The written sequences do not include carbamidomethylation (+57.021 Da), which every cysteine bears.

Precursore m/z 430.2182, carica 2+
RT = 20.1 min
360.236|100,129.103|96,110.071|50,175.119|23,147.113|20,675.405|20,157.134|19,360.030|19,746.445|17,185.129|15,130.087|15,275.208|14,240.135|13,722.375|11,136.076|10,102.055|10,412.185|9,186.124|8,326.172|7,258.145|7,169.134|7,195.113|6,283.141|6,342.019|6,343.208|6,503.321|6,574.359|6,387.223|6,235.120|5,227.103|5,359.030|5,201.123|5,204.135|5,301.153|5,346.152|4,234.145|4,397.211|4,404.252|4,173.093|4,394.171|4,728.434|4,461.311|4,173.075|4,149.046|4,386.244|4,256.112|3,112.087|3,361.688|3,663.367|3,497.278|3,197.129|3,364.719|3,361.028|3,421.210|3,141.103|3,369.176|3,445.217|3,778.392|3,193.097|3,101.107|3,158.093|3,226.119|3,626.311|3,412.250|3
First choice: HPEVYSK (prob. 99%)
PTMs: none; Theoretical neutral mass: 858.4236 Da; Order taken from the database: E3-V4
Fragment ions:
360.236|100 ?,129.103|96 y1-H2O,110.071|50 imm(H),175.119|23 ?,147.113|20 y1,675.405|20 ?,157.134|19 ?,360.030|19 ?,746.445|17 ?,185.129|15 ?,130.087|15 y1-NH3,275.208|14 ?,240.135|13 ?,722.375|11 y6,136.076|10 imm(Y),102.055|10 imm(E),412.185|9 ?,186.124|8 ?,326.172|7 int PEV,258.145|7 ?,169.134|7 ?,195.113|6 ?,283.141|6 ?,342.019|6 ?,343.208|6 ?,503.321|6 ?,574.359|6 ?,387.223|6 ?,235.120|5 b2,227.103|5 ?,359.030|5 ?,201.123|5 ?,204.135|5 ?,301.153|5 ?,346.152|4 b3-H2O,234.145|4 y2,397.211|4 y3,404.252|4 ?,173.093|4 ?,394.171|4 ?,728.434|4 ?,461.311|4 ?,173.075|4 ?,149.046|4 ?,386.244|4 ?,256.112|3 ?,112.087|3 ?,361.688|3 y6++,663.367|3 ?,497.278|3 ?,197.129|3 ?,364.719|3 ?,361.028|3 ?,421.210|3 ?,141.103|3 ?,369.176|3 ?,445.217|3 b4-H2O,778.392|3 ?,193.097|3 ?,101.107|3 imm(K),158.093|3 ?,226.119|3 ?,626.311|3 ?,412.250|3 ?

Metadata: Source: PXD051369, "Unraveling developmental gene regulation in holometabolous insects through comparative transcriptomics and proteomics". Organism(s): Bombyx mori. Sample details: material: whole animal; time: pupa, day 3 post-pupation; stage: pupa. Proteins were digested with trypsin. Acquisition details: instrument Orbitrap Exploris 480, fragmentation HCD.